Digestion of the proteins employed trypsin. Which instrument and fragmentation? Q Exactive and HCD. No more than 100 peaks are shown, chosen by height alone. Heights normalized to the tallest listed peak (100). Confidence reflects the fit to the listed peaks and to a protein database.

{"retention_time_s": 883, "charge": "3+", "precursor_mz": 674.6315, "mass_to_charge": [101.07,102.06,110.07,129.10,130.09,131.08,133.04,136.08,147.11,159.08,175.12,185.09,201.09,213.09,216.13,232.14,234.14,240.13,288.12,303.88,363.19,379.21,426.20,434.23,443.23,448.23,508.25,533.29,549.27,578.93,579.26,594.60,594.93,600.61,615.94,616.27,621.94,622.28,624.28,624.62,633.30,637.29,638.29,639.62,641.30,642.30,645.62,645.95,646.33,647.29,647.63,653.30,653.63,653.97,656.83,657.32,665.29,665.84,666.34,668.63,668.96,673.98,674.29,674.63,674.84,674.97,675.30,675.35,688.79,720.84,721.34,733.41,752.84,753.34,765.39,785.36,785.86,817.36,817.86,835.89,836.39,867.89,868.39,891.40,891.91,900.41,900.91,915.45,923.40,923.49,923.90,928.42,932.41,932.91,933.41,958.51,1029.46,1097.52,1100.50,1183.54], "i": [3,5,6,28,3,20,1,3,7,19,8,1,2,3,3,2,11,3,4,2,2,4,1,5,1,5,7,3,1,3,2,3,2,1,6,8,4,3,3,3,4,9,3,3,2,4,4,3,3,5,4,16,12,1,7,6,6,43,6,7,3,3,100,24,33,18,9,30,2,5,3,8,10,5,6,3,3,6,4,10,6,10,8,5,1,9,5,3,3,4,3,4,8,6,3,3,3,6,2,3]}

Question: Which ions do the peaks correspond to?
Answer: 175.12 y1 +R, 232.14 y2 +G, 379.21 y3 +F, 508.25 y4 +E, 637.29 y5 +E, 765.39 y6 +K, 928.42 y7 +M[Dioxidation], 1029.46 y8 +T, 1100.50 y9 +A, 624.28 y10 2+ +M[Oxidation], 688.79 y11 2+ +E, 752.84 y12 2+ +K, 817.36 y13 2+ +E, 867.89 y14 2+ +T, 578.93 y14 3+, 932.41 y15 2+ +E, 621.94 y15 3+, 645.62 y16 3+ +A, 159.08 b2 +SA, 288.12 b3 +E, 1183.54 y10-CH4SO, 720.84 y12-CH4SO 2+, 785.36 y13-CH4SO 2+, 835.89 y14-CH4SO 2+, 900.41 y15-CH4SO 2+, 923.40 y15-H2O 2+, 131.08 a2, 653.30 parent-CH4SO 3+, 668.63 parent-H2O 3+, 674.63 parent 3+, 102.06 imm. E, 579.26 y14 3+ isotope, 622.28 y15 3+ isotope, 638.29 y5 isotope, 645.95 y16 3+ isotope, 653.63 parent-CH4SO 3+ isotope, 653.97 parent-CH4SO 3+ 2nd isotope, 668.96 parent-H2O 3+ isotope, 674.97 parent 3+ isotope, 675.30 parent 3+ 2nd isotope, 721.34 y12-CH4SO 2+ isotope, 753.34 y12 2+ isotope, 785.86 y13-CH4SO 2+ isotope, 817.86 y13 2+ isotope, 836.39 y14-CH4SO 2+ isotope, 868.39 y14 2+ isotope, 900.91 y15-CH4SO 2+ isotope, 923.90 y15-H2O 2+ isotope, 932.91 y15 2+ isotope, 933.41 y15 2+ 2nd isotope

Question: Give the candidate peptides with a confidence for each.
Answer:
* SAETEKEM[Oxidation]ATM[Dioxidation]KEEFGR (good, 90%)